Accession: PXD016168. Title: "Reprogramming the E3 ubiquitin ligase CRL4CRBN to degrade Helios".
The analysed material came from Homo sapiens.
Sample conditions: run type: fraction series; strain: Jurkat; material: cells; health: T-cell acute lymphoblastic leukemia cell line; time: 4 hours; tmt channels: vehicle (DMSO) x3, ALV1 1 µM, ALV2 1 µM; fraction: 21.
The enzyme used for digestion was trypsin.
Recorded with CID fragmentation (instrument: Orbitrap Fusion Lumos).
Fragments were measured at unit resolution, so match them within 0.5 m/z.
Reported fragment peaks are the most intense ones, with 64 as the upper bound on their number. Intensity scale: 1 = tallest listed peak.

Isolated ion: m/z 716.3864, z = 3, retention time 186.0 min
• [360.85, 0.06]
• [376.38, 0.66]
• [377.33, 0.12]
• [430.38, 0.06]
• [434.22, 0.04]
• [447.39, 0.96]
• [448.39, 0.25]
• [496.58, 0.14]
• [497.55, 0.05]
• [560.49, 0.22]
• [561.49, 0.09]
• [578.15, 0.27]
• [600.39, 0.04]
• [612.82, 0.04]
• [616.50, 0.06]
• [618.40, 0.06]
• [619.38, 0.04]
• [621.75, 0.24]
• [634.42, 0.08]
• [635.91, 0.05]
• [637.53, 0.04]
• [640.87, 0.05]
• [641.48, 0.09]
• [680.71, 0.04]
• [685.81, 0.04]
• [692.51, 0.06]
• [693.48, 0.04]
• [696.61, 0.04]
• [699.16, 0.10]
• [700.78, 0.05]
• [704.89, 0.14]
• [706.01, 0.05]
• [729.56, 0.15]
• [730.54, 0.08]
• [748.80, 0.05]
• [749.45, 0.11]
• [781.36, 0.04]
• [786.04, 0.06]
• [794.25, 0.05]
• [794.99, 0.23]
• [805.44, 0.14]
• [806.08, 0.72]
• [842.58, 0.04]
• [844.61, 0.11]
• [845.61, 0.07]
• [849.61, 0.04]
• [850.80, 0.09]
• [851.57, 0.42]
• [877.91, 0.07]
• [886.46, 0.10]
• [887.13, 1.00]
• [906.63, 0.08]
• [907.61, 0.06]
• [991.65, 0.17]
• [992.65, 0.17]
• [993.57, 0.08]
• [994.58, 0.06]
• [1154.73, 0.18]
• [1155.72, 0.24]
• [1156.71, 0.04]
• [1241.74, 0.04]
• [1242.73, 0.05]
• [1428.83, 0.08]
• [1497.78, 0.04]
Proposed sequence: (tmt)-SISVIDFYSGEC(cam)IAK(tmt) 0.99
Error: -0.6 ppm
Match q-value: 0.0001
Protein: WD repeat-containing protein 62 (WDR62, O43379)
Stretches of unproven order: S1-V4
Peak annotations:
376.38 → y1
447.39 → y2
560.49 → y3
360.85 → y4^2
849.61 → y5
906.63 → y6
616.50 → b4
729.56 → b5
844.61 → b6
991.65 → b7
496.58 → b7^2
1154.73 → b8
578.15 → b8^2
1241.74 → b9
621.75 → b9^2
886.46 → b14^2
850.80 → y13-H2O^2 or b13^2
377.33 → y1 isotope
448.39 → y2 isotope
561.49 → y3 isotope
730.54 → b5 isotope
845.61 → b6 isotope